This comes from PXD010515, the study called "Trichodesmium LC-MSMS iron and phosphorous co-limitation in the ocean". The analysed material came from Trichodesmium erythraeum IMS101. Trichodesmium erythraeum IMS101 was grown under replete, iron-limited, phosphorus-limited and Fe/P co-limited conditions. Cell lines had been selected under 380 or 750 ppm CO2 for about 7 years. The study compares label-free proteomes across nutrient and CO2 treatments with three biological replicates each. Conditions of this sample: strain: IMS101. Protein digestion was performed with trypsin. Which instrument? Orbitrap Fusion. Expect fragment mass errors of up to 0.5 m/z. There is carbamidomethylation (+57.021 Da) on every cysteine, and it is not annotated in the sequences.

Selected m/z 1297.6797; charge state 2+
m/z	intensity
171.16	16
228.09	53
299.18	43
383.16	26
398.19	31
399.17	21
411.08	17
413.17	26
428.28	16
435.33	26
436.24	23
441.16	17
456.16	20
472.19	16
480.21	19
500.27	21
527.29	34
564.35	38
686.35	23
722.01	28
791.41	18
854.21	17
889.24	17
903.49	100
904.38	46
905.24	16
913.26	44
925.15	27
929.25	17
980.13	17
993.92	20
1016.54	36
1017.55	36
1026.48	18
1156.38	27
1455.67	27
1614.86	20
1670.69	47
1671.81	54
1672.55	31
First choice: NLAVEIANVGGTFYELPELEFIR, highly likely
Modified residues: none; Monoisotopic mass: 2593.3428 Da; Precursor mass error: +0.8 ppm; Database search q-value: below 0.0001; Source protein: Methyltransferase FkbM family (Tery_1251, Q116H8); Location: 211-233; Protein's organism: Trichodesmium erythraeum; Order taken from the database: N1-L2, I6-V9, G10-T12, F13-E15, P17-L19, F21-R23
Identified fragments:
171.16	16	none
228.09	53	b2
299.18	43	b3
383.16	26	none
398.19	31	b4
399.17	21	none
411.08	17	none
413.17	26	none
428.28	16	none
435.33	26	y3
436.24	23	none
441.16	17	none
456.16	20	none
472.19	16	none
480.21	19	none
500.27	21	none
527.29	34	b5
564.35	38	y4
686.35	23	none
722.01	28	none
791.41	18	none
854.21	17	none
889.24	17	none
903.49	100	y7
904.38	46	y7 M+1
905.24	16	none
913.26	44	none
925.15	27	none
929.25	17	none
980.13	17	none
993.92	20	none
1016.54	36	y8
1017.55	36	none
1026.48	18	none
1156.38	27	none
1455.67	27	y11
1614.86	20	none
1670.69	47	y14
1671.81	54	y14 M+1
1672.55	31	none